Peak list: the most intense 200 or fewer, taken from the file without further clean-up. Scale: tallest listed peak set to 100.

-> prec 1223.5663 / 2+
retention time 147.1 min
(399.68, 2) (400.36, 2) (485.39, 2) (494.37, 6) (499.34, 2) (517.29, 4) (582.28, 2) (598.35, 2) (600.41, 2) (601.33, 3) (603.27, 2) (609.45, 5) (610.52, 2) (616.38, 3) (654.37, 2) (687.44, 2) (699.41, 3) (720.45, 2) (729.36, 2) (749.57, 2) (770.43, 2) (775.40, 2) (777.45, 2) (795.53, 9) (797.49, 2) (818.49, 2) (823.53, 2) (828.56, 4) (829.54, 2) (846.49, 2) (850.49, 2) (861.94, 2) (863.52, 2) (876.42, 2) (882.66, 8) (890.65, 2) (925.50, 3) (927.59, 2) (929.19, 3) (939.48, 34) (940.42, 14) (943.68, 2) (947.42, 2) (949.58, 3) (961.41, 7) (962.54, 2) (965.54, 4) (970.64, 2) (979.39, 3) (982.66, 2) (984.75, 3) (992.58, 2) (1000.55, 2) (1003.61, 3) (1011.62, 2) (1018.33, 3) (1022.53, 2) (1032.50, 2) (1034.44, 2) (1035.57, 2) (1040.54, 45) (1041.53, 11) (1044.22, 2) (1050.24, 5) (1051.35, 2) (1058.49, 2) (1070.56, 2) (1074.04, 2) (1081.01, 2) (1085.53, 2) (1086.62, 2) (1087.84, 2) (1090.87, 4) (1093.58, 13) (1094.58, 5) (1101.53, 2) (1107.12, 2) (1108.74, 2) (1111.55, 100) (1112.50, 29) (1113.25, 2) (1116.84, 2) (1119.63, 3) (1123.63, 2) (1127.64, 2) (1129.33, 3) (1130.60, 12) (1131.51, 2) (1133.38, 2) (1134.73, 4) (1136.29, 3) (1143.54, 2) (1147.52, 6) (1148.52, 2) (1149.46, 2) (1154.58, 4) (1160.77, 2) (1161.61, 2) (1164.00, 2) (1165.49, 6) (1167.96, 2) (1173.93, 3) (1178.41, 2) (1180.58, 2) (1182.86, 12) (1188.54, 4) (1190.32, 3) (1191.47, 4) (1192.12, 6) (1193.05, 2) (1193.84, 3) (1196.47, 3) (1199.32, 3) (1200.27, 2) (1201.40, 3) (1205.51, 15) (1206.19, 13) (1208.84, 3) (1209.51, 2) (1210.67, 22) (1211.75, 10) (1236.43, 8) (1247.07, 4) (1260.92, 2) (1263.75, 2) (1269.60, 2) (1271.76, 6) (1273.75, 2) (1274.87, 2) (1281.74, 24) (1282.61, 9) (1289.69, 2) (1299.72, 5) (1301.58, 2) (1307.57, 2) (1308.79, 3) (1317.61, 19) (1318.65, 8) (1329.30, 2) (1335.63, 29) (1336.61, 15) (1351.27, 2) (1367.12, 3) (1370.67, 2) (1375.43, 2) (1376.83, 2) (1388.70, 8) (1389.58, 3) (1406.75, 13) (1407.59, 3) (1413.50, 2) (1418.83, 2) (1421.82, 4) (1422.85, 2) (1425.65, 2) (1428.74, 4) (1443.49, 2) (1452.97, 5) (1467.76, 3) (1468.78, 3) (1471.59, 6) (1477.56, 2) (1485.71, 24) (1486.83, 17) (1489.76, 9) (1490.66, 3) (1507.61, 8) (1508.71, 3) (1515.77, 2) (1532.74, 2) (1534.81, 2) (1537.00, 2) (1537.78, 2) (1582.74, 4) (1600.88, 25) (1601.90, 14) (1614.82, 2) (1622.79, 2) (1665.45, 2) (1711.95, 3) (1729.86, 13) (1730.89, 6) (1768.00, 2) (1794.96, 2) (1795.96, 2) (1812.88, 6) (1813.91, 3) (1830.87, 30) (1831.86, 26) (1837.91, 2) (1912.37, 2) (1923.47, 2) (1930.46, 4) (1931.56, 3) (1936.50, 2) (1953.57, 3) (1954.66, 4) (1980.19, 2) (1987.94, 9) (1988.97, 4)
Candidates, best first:
1. VSC[+57.0215]LGVTEDGM[+15.9949]AVATGSWDSFLK	confident
Elemental formula: C105H164N26O37S2; Explained intensity: 63%; Bonds covered: 15 of 22
Marked peaks: 494.37 = y4; 517.29 = b5; 598.35 = b6-H2O; 609.45 = y5; 610.52 = y5+i; 616.38 = b6; 699.41 = b7-H2O; 795.53 = y6; 818.49 = a8; 939.48 = y8; 940.42 = y8+i; 961.41 = b9; 962.54 = b9+i; 1000.55 = b10-H2O; 1040.54 = y9; 1041.53 = y9+i; 1093.58 = y10-H2O; 1111.55 = y10; 1112.50 = y10+i; 1130.60 = y21(2+); 1147.52 = b11-H2O; 1148.52 = b11-H2O+i; 1165.49 = b11; 1210.67 = y11; 1211.75 = y11+i; 1236.43 = b12; 1263.75 = y12-H2O; 1281.74 = y12; 1282.61 = y12+i; 1317.61 = b13-H2O; 1318.65 = b13-H2O+i; 1335.63 = b13; 1336.61 = b13+i; 1388.70 = b14-H2O; 1389.58 = b14-H2O+i; 1406.75 = b14; 1407.59 = b14+i; 1428.74 = y13; 1467.76 = y14-H2O; 1468.78 = y14-NH3; 1485.71 = y14; 1486.83 = y14+i; 1489.76 = b15-H2O; 1490.66 = b15-H2O+i; 1582.74 = y15-H2O; 1600.88 = y15; 1601.90 = y15+i; 1729.86 = y16; 1730.89 = y16+i; 1812.88 = y17-H2O; 1830.87 = y17; 1831.86 = y17+i; 1837.91 = b18

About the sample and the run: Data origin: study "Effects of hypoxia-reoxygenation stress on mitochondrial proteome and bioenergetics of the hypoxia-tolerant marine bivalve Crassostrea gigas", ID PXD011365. Sample species: Magallana gigas. Digestion was done with trypsin. The peptide ions were fragmented by CID. Fragment masses are of low resolution, good to about 0.5 m/z.